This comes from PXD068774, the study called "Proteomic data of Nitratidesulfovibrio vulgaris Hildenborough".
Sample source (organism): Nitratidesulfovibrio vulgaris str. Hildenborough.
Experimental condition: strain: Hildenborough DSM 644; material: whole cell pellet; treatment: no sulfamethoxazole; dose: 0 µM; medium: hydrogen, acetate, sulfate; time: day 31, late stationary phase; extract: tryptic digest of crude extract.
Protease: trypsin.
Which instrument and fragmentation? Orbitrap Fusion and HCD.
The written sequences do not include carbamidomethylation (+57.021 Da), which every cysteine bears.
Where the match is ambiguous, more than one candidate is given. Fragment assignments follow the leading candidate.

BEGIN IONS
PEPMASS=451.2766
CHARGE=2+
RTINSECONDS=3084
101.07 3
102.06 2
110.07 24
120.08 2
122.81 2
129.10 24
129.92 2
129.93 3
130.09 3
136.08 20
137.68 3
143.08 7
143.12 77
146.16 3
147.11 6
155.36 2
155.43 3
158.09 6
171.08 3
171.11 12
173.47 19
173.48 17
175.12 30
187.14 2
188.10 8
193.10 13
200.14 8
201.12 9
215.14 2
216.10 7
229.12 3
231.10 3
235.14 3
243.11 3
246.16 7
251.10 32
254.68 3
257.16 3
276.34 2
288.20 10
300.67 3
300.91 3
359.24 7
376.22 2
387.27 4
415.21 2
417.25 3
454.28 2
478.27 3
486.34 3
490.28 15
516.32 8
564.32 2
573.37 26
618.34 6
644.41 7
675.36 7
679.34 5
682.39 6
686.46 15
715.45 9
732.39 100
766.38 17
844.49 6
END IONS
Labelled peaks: 175.12 is y1 +R, 387.27 is y3 +LV, 486.34 is y4 +V, 573.37 is y5 +S, 686.46 is y6 +L, 216.10 is b2 +NT, 158.09 is y1-17, 257.16 is y2-17, 188.10 is a2
ID: NTLSVLVR
Estimated confidence: 0.98
Mods: none
Formula: C39H72N12O12
Calculated monoisotopic mass: 900.5393 Da
Intensity explained: 16%
Bonds covered: 5 of 7
Source protein: Acetolactate synthase small subunit (ilvN-1, Q72EF2)
Protein's organism: Nitratidesulfovibrio vulgaris
Likely co-fragmented peptide: GIGGQMLAR/2 at m/z 451.75, with 171.11 is b2, 246.16 is y2, 359.24 is y3, 490.28 is y4, 618.34 is y5, 675.36 is y6, 732.39 is y7